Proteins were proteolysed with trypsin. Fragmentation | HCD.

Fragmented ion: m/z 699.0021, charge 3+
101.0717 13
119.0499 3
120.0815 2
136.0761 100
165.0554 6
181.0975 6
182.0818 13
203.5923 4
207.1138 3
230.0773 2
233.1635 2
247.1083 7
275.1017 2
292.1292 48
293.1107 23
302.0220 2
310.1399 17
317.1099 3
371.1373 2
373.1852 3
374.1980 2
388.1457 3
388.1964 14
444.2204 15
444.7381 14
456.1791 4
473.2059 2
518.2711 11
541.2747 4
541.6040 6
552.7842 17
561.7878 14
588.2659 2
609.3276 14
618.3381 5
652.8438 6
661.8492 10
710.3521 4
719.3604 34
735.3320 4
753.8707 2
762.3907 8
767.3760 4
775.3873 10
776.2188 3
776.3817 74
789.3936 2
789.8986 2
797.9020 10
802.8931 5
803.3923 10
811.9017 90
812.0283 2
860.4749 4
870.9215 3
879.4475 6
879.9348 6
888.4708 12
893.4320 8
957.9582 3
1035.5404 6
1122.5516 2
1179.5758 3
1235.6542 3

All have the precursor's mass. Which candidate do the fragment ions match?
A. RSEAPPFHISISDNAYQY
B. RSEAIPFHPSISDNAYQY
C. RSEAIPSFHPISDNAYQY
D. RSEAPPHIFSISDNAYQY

RSEAPPHIFSISDNAYQY, listed as D. Counting the matched b and y ions gives 17 for A, 16 for B, 16 for C and 20 for D.

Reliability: confident, 99%
Annotated peaks: 182.0818 -> y1, 310.1399 -> y2, 473.2059 -> y3, 373.1852 -> b3, 444.2204 -> b4, 541.2747 -> b5, 775.3873 -> b7, 388.1964 -> b7++, 888.4708 -> b8, 444.7381 -> b8++, 1035.5404 -> b9, 518.2711 -> b9++, 561.7878 -> b10++, 1235.6542 -> b11, 618.3381 -> b11++, 661.8492 -> b12++, 719.3604 -> b13++, 776.3817 -> b14++, 811.9017 -> b15++, 893.4320 -> b16++, 292.1292 -> y2-H2O, 293.1107 -> y2-NH3, 456.1791 -> y3-NH3, 552.7842 -> b10-H2O++, 609.3276 -> b11-H2O++, 652.8438 -> b12-H2O++, 710.3521 -> b13-H2O++, 767.3760 -> b14-H2O++, 802.8931 -> b15-H2O++, 803.3923 -> b15-NH3++, 860.4749 -> a8, 230.0773 -> internal DN, 317.1099 -> internal SDN, 388.1457 -> internal SDNA, 101.0717 -> imm. Q, 120.0815 -> imm. F, 136.0761 -> imm. Y